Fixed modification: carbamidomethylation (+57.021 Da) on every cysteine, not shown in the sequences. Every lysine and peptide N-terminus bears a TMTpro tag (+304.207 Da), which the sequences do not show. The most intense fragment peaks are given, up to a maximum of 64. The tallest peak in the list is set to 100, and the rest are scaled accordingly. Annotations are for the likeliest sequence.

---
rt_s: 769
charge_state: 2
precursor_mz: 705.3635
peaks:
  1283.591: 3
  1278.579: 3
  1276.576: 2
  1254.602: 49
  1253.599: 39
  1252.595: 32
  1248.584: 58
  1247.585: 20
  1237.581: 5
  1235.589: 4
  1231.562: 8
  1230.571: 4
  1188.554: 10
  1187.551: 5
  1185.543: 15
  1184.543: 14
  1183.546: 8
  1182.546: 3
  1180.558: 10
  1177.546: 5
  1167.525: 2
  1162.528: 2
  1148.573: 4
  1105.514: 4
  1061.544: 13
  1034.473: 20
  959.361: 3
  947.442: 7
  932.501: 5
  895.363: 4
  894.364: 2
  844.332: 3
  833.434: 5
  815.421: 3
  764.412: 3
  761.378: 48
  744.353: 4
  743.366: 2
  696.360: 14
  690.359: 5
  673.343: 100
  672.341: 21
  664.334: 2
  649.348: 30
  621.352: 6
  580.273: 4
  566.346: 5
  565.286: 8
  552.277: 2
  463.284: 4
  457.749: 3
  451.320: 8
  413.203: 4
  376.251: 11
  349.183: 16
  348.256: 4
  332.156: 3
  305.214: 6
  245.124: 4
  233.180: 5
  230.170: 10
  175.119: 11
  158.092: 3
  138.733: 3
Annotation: 761.378 -> y7; 649.348 -> b4; 1034.473 -> y10; 349.183 -> y3; 696.360 -> parent-H2O^2+; 1061.544 -> b8; 376.251 -> b1; 175.119 -> y1; 947.442 -> y9; 305.214 -> intact tag; 621.352 -> a4; 833.434 -> b6; 932.501 -> b7; 463.284 -> b2; 413.203 -> int EPSV; 348.256 -> a1; 744.353 -> y7-NH3; 1148.573 -> b9; 245.124 -> y2-NH3; 332.156 -> y3-NH3; 158.092 -> y1-NH3; 815.421 -> b6-H2O; 743.366 -> y7-H2O
Peptide call: ASGEPSVESSR
Chance of being right: 99%
Matched intensity: 32%
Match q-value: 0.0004
Protein: Dihydropyrimidinase-related protein 2 (Dpysl2, A0AAQ4VMY7)
Residues: 85-95
Taxon: Mus musculus
Order not shown by the fragments: G3-E4, P5-S6

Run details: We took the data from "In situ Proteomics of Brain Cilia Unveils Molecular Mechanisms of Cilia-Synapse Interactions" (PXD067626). Organism: Mus musculus. Recorded for this sample: extract: streptavidin-enriched biotinylated proteins; fraction: fraction 1. The peptides come from proteins digested with trypsin. Fragmentation was carried out by HCD.